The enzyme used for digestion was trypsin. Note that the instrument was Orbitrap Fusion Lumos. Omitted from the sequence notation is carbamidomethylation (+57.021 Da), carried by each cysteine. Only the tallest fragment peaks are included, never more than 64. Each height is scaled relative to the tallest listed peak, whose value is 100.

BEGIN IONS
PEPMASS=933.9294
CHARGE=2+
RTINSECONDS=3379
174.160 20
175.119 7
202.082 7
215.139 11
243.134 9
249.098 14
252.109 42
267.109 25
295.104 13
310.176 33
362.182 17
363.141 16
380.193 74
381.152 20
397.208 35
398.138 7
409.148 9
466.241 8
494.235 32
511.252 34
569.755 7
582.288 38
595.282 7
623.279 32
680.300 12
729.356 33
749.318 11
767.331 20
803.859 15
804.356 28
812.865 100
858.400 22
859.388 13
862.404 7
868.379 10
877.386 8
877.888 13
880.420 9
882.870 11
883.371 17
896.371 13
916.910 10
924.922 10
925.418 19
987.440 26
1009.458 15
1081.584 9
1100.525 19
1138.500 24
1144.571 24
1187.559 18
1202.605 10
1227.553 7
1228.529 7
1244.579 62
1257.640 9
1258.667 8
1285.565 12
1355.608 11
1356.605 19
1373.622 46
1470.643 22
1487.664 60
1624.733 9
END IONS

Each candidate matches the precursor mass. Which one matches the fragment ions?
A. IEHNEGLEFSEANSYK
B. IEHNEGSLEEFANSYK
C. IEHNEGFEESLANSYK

The answer is IEHNEGSLEEFANSYK, option B.

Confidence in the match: confident, 99%
Peak assignments:
mz,ion
202.082,int NS
215.139,a2
243.134,b2
249.098,int EH-18
252.109,int HN
267.109,int EH
310.176,y2
362.182,b3-18
363.141,int EHN-18
380.193,b3
381.152,int EHN
397.208,y3
466.241,a4
494.235,b4
511.252,y4
569.755,b10^2+
582.288,y5
595.282,a5
623.279,b5
680.300,b6
729.356,y6
749.318,b7-18
767.331,b7
803.859,y14-18^2+
804.356,y14-17^2+
812.865,y14^2+
858.400,y7
862.404,b8-18
868.379,y15-18^2+
877.386,y15^2+
877.888,y15^2+ M+1
880.420,b8
924.922,precursor-18^2+
925.418,precursor-17^2+
987.440,y8
1009.458,b9
1100.525,y9
1138.500,b10
1187.559,y10
1227.553,y11-17
1244.579,y11
1285.565,b11
1355.608,y12-18
1356.605,b12
1373.622,y12
1470.643,b13
1487.664,y13
1624.733,y14